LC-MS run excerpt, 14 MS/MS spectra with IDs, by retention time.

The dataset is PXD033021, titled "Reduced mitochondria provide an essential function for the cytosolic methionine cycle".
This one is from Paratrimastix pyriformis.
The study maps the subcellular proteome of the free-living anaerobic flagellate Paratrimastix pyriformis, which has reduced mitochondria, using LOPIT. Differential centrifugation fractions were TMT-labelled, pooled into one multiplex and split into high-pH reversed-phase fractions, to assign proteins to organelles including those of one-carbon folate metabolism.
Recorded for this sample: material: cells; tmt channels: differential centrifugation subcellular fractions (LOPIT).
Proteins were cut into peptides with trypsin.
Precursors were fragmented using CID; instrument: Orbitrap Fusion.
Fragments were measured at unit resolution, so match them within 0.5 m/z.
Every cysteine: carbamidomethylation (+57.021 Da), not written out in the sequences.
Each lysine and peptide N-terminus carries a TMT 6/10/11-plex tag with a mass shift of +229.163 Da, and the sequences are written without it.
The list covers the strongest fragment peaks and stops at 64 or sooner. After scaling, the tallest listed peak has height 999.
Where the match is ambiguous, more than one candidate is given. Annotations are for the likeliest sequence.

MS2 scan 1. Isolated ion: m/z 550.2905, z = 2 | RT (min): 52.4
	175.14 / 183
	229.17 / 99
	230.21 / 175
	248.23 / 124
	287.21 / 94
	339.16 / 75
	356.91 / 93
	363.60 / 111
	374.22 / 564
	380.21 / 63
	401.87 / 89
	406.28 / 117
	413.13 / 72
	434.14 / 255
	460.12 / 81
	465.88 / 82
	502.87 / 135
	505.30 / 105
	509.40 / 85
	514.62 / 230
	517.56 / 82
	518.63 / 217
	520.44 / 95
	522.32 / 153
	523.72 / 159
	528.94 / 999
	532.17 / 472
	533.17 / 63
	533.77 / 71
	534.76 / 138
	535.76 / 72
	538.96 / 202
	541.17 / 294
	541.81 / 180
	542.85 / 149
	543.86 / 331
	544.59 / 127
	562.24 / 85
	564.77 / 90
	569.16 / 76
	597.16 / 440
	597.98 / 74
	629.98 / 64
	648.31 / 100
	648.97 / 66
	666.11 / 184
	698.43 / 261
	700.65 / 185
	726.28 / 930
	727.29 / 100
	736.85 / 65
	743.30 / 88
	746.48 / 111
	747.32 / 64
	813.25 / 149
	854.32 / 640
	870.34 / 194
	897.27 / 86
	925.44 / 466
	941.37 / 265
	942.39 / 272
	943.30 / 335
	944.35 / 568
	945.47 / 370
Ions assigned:
175.14  y1 +R
374.22  y3 +QA
666.11  y5 +YE
813.25  y6 +F
287.21  b1 +G
434.14  b2 +F
597.16  b3 +Y
726.28  b4 +E
854.32  b5 +Q
925.44  b6 +A
406.28  a2
569.16  a3
541.17  prec-H2O^2
597.98  b3 iso1
727.29  b4 iso1
Suggested sequence: GFYEQAR
Estimated confidence: high, 99%
Chemical formula: C47[13C]4H75N12[15N]O14 | Source protein: Lupus brain antigen (PAPYR_366, A0ABQ8UXD1) | Observed mass: 1098.566 Da

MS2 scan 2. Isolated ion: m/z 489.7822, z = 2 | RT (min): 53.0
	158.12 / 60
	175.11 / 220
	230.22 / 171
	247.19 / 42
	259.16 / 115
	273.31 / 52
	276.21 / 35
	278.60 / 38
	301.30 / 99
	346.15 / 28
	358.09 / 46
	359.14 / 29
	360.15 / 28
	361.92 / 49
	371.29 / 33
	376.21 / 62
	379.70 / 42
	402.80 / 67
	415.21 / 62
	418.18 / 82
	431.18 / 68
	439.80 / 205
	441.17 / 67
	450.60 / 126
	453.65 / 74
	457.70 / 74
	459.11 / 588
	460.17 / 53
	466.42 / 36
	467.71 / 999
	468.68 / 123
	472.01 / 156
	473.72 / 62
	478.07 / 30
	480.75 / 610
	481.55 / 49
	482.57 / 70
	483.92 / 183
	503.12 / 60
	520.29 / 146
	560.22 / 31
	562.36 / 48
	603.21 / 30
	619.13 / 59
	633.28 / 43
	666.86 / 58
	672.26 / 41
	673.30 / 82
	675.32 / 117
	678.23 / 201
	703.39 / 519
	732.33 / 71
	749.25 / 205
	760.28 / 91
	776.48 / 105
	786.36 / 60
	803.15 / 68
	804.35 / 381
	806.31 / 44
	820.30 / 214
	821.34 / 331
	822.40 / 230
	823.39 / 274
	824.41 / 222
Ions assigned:
175.11  y1 +R
276.21  y2 +T
520.29  y4 +PF
678.23  y6 +GT
301.30  b1 +A
358.09  b2 +G
459.11  b3 +T
703.39  b5 +PF
804.35  b6 +T
158.12  y1-NH3
259.16  y2-NH3
441.17  b3-H2O
786.36  b6-H2O
273.31  a1
431.18  a3
776.48  a6
480.75  prec-H2O^2
460.17  b3 iso1
Suggested sequence: AGTPFTR
Estimated confidence: fairly high, 95%
Chemical formula: C41[13C]4H72N11[15N]O12 | Source protein: non-specific serine/threonine protein kinase (PAPYR_9450, A0ABQ8U8A2) | Observed mass: 977.550 Da

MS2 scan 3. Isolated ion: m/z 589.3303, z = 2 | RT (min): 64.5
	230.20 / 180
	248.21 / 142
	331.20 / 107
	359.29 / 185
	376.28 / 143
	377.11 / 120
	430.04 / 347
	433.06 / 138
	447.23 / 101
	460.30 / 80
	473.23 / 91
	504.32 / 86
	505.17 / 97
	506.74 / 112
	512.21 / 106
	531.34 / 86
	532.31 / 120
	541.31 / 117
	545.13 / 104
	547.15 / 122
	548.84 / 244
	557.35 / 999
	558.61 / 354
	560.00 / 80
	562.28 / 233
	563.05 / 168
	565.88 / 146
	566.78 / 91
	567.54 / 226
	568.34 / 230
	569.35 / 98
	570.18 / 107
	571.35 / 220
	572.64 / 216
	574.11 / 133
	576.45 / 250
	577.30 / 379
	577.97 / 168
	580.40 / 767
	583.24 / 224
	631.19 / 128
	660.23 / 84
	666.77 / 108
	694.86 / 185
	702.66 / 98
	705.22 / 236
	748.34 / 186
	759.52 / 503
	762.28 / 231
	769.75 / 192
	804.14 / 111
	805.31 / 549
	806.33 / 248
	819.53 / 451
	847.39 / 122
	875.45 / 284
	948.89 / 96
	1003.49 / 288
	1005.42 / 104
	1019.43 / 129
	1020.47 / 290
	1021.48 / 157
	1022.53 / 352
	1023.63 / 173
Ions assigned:
473.23  y4
748.34  y6 +FQ
819.53  y7 +A
359.29  b1 +E
430.04  b2 +A
577.30  b3 +F
705.22  b4 +Q
762.28  b5 +G
875.45  b6 +L
1003.49  b7 +Q
331.20  a1
580.40  prec-H2O^2
Suggested sequence: EAFQGLQR
Estimated confidence: high, 99%
Chemical formula: C49[13C]4H85N14[15N]O15 | Source protein: EamA family transporter (PAPYR_3150, A0ABQ8US32) | Observed mass: 1176.646 Da

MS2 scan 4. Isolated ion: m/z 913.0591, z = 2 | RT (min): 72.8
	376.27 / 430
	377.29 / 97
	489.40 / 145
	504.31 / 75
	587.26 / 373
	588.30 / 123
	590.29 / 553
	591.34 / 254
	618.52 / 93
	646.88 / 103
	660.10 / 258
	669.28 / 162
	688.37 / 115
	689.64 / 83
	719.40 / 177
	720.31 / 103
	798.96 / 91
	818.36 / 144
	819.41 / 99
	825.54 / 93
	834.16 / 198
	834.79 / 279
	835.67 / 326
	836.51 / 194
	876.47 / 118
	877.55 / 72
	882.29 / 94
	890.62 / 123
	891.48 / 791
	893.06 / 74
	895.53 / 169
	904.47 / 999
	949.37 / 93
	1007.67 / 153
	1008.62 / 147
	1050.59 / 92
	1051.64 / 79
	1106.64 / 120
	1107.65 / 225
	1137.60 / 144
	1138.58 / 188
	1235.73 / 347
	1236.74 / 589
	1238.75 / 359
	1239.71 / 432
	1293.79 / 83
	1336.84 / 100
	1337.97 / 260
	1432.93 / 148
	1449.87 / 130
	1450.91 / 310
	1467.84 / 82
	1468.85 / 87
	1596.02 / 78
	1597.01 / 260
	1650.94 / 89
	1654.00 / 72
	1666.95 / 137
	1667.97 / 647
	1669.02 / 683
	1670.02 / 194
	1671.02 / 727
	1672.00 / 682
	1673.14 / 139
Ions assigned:
376.27  y1 +K
489.40  y2 +L
590.29  y3 +T
719.40  y4 +E
818.36  y5 +V
949.37  y6 +M
1050.59  y7 +T
1137.60  y8 +S
1238.75  y9 +T
587.26  b1 +K
688.37  b2 +T
876.47  b4 +ST
1007.67  b5 +M
504.31  b5^2
1106.64  b6 +V
1235.73  b7 +E
618.52  b7^2
1336.84  b8 +T
1449.87  b9 +L
1432.93  b9-NH3
904.47  prec-H2O^2
377.29  y1 iso1
588.30  b1 iso1
591.34  y3 iso1
720.31  y4 iso1
877.55  b4 iso1
Suggested sequence: KTSTMVETLK
Estimated confidence: high, 99%
Chemical formula: C72[13C]12H148N15[15N]3O23S | Source protein: Histone H2A (PAPYR_10303, A0ABQ8U8Z0) | Observed mass: 1824.104 Da

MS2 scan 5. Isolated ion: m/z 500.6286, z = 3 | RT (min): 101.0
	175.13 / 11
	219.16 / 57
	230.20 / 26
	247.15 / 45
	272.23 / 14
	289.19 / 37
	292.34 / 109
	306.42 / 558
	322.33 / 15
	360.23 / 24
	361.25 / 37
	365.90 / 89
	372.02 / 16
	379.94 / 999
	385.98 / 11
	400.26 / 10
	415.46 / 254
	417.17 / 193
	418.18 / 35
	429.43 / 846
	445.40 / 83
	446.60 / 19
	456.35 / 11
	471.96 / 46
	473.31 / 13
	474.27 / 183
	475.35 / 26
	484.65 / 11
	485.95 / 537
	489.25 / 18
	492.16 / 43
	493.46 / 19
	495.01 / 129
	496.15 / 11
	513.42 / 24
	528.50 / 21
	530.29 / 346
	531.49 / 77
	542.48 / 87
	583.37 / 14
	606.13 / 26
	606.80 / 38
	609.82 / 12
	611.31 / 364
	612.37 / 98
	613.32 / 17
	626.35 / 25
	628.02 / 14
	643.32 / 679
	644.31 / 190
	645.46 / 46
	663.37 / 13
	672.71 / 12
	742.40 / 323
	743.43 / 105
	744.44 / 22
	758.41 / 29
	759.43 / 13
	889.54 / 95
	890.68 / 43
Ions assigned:
289.19  y2 +NR
417.17  y3 +Q
530.29  y4 +L
643.32  y5 +L
742.40  y6 +V
889.54  y7 +F
445.40  y7^2
361.25  b1 +M
474.27  b2 +I
611.31  b3 +H
306.42  b3^2
758.41  b4 +F
379.94  b4^2
429.43  b5^2 +V
485.95  b6^2 +L
542.48  b7^2 +L
606.80  b8^2 +Q
626.35  y5-NH3
418.18  y3 iso1
475.35  b2 iso1
531.49  y4 iso1
612.37  b3 iso1
644.31  y5 iso1
743.43  y6 iso1
759.43  b4 iso1
890.68  y7 iso1
Suggested sequence: MIHFVLLQNR
Estimated confidence: high, 99%
Chemical formula: C66[13C]4H115N18[15N]O15S | Source protein: AP complex subunit sigma (PAPYR_7823, A0ABQ8UED3) | Observed mass: 1498.864 Da

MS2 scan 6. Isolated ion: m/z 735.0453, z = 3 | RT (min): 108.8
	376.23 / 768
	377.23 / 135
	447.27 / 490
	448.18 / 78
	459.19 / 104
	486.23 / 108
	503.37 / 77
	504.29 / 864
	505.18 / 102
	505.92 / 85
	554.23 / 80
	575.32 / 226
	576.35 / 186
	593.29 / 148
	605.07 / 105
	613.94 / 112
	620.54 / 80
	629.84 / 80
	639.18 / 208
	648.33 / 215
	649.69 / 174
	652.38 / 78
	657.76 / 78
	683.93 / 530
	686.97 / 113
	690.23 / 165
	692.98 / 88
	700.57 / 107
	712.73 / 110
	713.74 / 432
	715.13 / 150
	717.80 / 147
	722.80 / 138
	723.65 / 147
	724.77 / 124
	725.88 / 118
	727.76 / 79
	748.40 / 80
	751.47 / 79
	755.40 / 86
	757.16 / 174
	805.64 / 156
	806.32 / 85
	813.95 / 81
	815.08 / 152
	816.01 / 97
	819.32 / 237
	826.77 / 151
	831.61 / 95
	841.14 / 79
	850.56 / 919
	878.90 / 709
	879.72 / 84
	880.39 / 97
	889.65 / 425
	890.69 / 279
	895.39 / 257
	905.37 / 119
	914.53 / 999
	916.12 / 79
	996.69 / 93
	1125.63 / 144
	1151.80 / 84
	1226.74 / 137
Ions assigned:
376.23  y1 +K
447.27  y2 +A
504.29  y3 +G
575.32  y4 +A
690.23  y5 +D
819.32  y6 +E
895.39  b5
1125.63  b7 +TE
613.94  b8^2 +T
657.76  b9^2 +S
692.98  b10^2 +A
815.08  b12^2 +ED
850.56  b13^2 +A
878.90  b14^2 +G
914.53  b15^2 +A
648.33  b9-H2O^2
683.93  b10-H2O^2
748.40  b11-H2O^2
905.37  b15-H2O^2
377.23  y1 iso1
448.18  y2 iso1
505.18  y3 iso1
Suggested sequence: LM[+15.9949]ELYTETSAEDAGAK
Estimated confidence: high, 99%
Chemical formula: C89[13C]8H157N19[15N]2O34S | Source protein: Small ribosomal subunit protein eS1 (PAPYR_7899, A0ABQ9YMN6) | Observed mass: 2202.114 Da

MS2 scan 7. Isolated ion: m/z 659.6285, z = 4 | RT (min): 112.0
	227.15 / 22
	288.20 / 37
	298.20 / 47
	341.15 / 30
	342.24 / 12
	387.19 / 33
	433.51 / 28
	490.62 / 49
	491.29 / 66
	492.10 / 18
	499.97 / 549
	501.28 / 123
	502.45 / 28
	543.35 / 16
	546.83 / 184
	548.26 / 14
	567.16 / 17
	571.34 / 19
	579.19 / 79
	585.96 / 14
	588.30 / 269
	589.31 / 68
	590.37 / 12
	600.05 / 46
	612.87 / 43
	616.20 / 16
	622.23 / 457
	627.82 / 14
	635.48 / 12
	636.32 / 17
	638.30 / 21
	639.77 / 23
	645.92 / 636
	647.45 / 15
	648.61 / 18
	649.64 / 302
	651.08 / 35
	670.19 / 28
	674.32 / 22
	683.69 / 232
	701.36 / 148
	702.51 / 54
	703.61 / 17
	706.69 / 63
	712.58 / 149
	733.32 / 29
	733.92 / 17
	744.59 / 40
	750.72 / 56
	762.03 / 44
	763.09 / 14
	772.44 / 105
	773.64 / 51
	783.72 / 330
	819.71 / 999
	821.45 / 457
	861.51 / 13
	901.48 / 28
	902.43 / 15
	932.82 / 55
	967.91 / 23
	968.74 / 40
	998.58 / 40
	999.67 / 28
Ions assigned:
288.20  y2 +LR
387.19  y3 +V
501.28  y4 +N
588.30  y5 +S
701.36  y6 +L
772.44  y7 +A
901.48  y8 +E
998.58  y9 +P
499.97  y9^2
649.64  b10^2
733.32  b12^2 +PA
762.03  b13^2 +G
819.71  b14^2 +D
546.83  b14^3
622.23  b16^3 +PE
645.92  b17^3 +A
683.69  b18^3 +L
712.58  b19^3 +S
783.72  b21^3 +NV
821.45  b22^3 +L
502.45  y4 iso1
589.31  y5 iso1
702.51  y6 iso1
902.43  y8 iso1
999.67  y9 iso1
Suggested sequence: LGLIHGHQIVPAGDPEALSNVLR
Estimated confidence: high, 99%
Chemical formula: C115[13C]4H196N33[15N]O33 | Source protein: Vacuolar protein sorting-associated protein 29 (PAPYR_1589, A0ABQ8URZ9) | Observed mass: 2634.485 Da

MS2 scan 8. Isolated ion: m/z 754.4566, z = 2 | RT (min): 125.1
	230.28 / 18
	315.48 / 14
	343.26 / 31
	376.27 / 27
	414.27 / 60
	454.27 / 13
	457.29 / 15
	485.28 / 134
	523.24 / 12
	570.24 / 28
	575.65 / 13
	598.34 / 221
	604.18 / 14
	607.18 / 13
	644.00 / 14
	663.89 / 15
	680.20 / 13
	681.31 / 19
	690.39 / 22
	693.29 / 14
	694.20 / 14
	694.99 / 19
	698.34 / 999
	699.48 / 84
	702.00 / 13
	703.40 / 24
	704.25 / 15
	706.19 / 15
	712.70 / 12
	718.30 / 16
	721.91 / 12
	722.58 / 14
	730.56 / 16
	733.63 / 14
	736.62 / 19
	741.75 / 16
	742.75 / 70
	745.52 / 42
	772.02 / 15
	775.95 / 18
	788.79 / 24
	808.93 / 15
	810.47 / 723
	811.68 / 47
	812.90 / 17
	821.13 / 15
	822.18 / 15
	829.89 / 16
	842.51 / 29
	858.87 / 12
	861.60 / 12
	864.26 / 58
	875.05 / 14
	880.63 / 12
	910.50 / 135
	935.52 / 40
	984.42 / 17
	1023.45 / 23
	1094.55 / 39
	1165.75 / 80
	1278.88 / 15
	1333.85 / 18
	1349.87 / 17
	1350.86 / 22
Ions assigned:
698.34  y6
910.50  y8 +PD
1023.45  y9 +L
1094.55  y10 +A
1165.75  y11 +A
343.26  b1 +L
414.27  b2 +A
485.28  b3 +A
598.34  b4 +L
810.47  b6 +PD
570.24  a4
745.52  prec-H2O^2
699.48  y6 iso1
Suggested sequence: LAALPDPALLER
Estimated confidence: high, 99%
Chemical formula: C66[13C]4H119N16[15N]O19 | Source protein: Vacuolar protein 8 (PAPYR_2405, A0ABQ8UQA5) | Observed mass: 1506.899 Da

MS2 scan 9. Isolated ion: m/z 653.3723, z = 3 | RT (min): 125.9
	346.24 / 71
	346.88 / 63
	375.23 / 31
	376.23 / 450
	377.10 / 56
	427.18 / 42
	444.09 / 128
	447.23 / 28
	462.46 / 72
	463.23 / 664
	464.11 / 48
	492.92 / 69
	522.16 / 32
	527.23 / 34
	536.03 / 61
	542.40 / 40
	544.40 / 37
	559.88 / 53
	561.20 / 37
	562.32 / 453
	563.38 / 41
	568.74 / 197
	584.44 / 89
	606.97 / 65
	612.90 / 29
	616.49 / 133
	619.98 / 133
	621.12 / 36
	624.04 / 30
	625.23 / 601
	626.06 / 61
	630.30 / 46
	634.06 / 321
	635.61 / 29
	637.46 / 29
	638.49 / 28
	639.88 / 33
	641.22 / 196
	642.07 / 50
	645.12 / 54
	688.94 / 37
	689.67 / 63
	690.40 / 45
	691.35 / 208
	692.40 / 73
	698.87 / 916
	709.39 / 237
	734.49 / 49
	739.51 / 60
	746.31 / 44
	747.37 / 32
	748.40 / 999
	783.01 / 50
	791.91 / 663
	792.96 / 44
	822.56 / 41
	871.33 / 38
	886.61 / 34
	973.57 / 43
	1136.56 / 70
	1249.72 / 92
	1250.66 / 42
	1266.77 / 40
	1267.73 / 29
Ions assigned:
376.23  y1 +K
463.23  y2 +S
562.32  y3 +V
709.39  y4 +F
822.56  y5 +L
630.30  b4
973.57  b8
1136.56  b9 +Y
568.74  b9^2
1249.72  b10 +L
625.23  b10^2
698.87  b11^2 +F
748.40  b12^2 +V
791.91  b13^2 +S
544.40  y3-H2O
691.35  y4-H2O
616.49  b10-H2O^2
377.10  y1 iso1
464.11  y2 iso1
563.38  y3 iso1
1250.66  b10 iso1
Suggested sequence: LSSIGNGDYLFVSK
Estimated confidence: high, 99%
Chemical formula: C84[13C]8H146N18[15N]2O26 | Source protein: Uncharacterized protein (PAPYR_5712, A0ABQ8UGY1) | Observed mass: 1957.095 Da

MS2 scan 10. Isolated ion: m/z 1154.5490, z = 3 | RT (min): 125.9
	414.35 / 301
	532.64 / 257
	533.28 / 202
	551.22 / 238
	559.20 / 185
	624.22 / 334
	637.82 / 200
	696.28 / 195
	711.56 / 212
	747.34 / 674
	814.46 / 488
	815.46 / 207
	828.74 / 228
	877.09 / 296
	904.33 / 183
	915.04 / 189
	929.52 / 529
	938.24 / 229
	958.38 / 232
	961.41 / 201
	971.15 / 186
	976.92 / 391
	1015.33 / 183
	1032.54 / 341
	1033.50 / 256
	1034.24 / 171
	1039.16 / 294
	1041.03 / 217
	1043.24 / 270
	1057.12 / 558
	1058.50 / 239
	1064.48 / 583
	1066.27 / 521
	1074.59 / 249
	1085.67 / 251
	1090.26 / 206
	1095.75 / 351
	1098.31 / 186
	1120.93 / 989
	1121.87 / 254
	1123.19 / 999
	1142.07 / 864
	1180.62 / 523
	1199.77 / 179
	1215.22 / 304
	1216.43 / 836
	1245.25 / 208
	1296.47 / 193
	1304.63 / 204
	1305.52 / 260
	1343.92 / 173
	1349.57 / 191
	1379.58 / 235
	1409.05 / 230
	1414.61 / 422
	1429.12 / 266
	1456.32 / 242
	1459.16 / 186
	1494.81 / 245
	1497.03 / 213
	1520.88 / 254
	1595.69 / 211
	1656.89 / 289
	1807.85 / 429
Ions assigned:
1032.54  y9
904.33  y16^2
1199.77  y21^2
1456.32  y26^2
414.35  b2 +IA
551.22  b3 +H
1064.48  b8
637.82  b10^2 +PL
711.56  b11^2 +F
828.74  b13^2 +AY
877.09  b14^2 +P
1142.07  b19^2
958.38  y8-NH3
1085.67  y19-H2O^2
533.28  b3-H2O or b8^2
747.34  y13^2 or b12^2
1033.50  y9 iso1
Suggested sequence: IAHPDVSDPLFAYPDTDAQFGDDQDVVER
Estimated confidence: fairly high, 90%
Chemical formula: C150[13C]4H226N37[15N]O53 | Source protein: Pre-mRNA-splicing factor cwc2 (PAPYR_5038, A0ABQ8UKN5) | Observed mass: 3460.625 Da

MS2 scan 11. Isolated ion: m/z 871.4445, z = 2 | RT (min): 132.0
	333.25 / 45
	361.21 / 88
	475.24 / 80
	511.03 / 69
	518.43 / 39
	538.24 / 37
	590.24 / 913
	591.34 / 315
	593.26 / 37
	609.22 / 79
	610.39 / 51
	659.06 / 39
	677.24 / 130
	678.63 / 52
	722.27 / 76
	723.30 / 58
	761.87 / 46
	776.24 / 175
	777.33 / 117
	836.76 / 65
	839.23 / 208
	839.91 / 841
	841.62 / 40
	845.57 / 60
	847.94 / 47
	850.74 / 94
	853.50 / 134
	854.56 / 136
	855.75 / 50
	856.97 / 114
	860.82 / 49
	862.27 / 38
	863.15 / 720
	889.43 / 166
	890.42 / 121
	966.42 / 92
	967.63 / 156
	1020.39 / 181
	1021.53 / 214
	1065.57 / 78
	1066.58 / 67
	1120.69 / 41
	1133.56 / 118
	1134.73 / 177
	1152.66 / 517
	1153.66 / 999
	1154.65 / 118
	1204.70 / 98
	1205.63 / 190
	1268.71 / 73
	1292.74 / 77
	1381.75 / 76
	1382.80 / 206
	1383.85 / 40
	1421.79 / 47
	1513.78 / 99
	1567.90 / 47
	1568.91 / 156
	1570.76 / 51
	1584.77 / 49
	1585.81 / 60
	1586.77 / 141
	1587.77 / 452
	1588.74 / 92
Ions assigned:
538.24  y4
609.22  y5 +A
722.27  y6 +L
853.50  y7 +M
966.42  y8 +L
1065.57  y9 +V
1152.66  y10 +S
1381.75  y12 +ND
361.21  b1 +M
475.24  b2 +N
590.24  b3 +D
677.24  b4 +S
776.24  b5 +V
889.43  b6 +L
1020.39  b7 +M
1133.56  b8 +L
1204.70  b9 +A
1567.90  b12 +SFE
1421.79  b11-NH3
333.25  a1
591.34  b3 iso1
890.42  b6 iso1
1066.58  y9 iso1
Suggested sequence: MNDSVLMLASFER
Estimated confidence: high, 99%
Chemical formula: C72[13C]4H125N18[15N]O23S2 | Source protein: DNA-directed RNA polymerase subunit (PAPYR_1199, A0ABQ8UWU1) | Observed mass: 1740.874 Da

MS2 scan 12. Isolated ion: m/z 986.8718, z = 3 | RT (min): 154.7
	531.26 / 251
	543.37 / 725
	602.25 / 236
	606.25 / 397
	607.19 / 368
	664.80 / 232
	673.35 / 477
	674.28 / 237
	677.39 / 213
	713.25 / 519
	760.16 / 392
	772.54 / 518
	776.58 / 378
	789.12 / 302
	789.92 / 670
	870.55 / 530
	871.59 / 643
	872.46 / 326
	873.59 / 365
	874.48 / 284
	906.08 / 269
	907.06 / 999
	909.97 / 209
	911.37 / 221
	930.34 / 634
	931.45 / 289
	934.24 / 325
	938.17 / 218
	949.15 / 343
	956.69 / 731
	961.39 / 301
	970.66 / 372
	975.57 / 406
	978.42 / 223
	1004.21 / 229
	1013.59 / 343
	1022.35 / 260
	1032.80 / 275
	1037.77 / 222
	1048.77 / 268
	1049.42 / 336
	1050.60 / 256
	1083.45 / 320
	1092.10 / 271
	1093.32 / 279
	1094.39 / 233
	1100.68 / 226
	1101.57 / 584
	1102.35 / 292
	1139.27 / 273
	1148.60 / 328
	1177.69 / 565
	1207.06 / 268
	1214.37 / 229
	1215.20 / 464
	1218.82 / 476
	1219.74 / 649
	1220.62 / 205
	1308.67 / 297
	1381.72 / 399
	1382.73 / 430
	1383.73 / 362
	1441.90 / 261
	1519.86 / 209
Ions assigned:
606.25  y6
776.58  y8 +GI
1048.77  y11 +NSA
1218.82  y13 +AV
1381.72  y14 +Y
760.16  y15^2 +H
873.59  y18^2 +GGL
930.34  y19^2 +L
602.25  b4
673.35  b5 +A
772.54  b6 +V
871.59  b7 +V
1100.68  b9 +ND
789.92  b14^2
1092.10  b20^2
1004.21  b18-H2O^2
531.26  b3 or y5-H2O
674.28  b5 iso1
872.46  b7 iso1
1382.73  y14 iso1
Suggested sequence: STIAAVVNDLGGLHYAVNSAGIGGFLGR
Estimated confidence: high, 99%
Chemical formula: C129[13C]4H213N36[15N]O39 | Source protein: Oxidoreductase (PAPYR_10855, A0ABQ8U529) | Observed mass: 2957.594 Da

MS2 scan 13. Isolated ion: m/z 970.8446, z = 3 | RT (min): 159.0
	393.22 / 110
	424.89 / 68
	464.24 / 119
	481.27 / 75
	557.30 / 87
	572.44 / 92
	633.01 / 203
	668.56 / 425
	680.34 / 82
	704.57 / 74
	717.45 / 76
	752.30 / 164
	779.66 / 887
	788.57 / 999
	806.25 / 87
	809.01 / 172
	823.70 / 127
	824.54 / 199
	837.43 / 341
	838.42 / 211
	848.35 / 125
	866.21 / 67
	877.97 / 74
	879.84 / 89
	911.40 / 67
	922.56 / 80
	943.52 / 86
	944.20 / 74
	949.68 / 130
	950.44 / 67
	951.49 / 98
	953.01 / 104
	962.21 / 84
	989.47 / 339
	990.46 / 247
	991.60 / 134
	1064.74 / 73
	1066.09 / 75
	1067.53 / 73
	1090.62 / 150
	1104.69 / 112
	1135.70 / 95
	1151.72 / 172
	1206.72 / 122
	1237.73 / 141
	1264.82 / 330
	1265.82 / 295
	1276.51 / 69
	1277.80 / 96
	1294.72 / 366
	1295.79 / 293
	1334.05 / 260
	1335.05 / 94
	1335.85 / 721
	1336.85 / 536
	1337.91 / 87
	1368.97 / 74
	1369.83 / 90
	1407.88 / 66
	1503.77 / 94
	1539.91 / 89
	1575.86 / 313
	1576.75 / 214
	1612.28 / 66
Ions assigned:
393.22  y3 +FAR
464.24  y4 +A
989.47  y9
1090.62  y10 +T
1237.73  y11 +M[+15.9949]
1294.72  y12 +G
1407.88  y13 +L
704.57  y13^2
1575.86  y15 +PA
788.57  y15^2
680.34  b4
1151.72  b9
1264.82  b10 +I
633.01  b10^2
1335.85  b11 +A
668.56  b11^2
1503.77  b13 +PA
809.01  b14^2 +L
837.43  b15^2 +G
911.40  b16^2 +M[+15.9949]
1067.53  b19^2 +TPD
1368.97  b25^2
779.66  b5 or y15-H2O^2
990.46  y9 iso1
1265.82  b10 iso1
1295.79  y12 iso1
1336.85  b11 iso1
1576.75  y15 iso1
Suggested sequence: SYTVVSIGDIAPALGM[+15.9949]TPDEALAFAR
Estimated confidence: high, 99%
Chemical formula: C127[13C]4H209N30[15N]O41S | Source protein: COP9 signalosome complex subunit 8 (PAPYR_8876, A0ABQ8UD86) | Observed mass: 2909.512 Da

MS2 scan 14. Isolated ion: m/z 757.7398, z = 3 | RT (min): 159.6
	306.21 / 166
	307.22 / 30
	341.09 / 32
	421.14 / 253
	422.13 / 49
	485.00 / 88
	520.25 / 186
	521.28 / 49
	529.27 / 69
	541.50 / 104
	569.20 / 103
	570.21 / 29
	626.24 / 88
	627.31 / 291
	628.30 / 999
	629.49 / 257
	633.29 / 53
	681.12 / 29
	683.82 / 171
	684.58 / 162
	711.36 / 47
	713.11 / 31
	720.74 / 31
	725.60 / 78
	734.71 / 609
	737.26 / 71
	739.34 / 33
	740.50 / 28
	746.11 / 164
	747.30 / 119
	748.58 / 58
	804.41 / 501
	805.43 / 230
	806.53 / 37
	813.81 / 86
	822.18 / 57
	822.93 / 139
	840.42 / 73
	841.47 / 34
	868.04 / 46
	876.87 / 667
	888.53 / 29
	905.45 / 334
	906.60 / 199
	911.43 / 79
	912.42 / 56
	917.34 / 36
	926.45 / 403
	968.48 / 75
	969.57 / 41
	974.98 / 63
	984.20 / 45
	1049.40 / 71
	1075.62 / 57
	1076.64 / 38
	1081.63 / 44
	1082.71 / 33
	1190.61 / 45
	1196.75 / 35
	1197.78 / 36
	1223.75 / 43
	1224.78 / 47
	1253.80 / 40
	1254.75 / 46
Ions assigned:
306.21  y2 +MR
421.14  y3 +D
520.25  y4 +V
633.29  y5 +I
804.41  y7 +GN
905.45  y8 +T
1075.62  y10 +GL
1190.61  y11 +D
681.12  y13^2 +GL
628.30  b4
911.43  b6 +PW
968.48  b7 +G
485.00  b7^2
1081.63  b8 +L
541.50  b8^2
1196.75  b9 +D
1253.80  b10 +G
627.31  b10^2
683.82  b11^2 +L
734.71  b12^2 +T
876.87  b15^2 +GNI
926.45  b16^2 +V
813.81  y15-H2O^2 or y15-NH3^2
422.13  y3 iso1
521.28  y4 iso1
629.49  b4 iso1
805.43  y7 iso1
906.60  y8 iso1
912.42  b6 iso1
969.57  b7 iso1
1076.64  y10 iso1
1082.71  b8 iso1
Suggested sequence: GELVPWGLDGLTGNIVDMR
Estimated confidence: high, 99%
Chemical formula: C98[13C]4H164N25[15N]O30S | Source protein: T-complex protein 1 subunit gamma (PAPYR_254, A0ABQ8UV95) | Observed mass: 2270.198 Da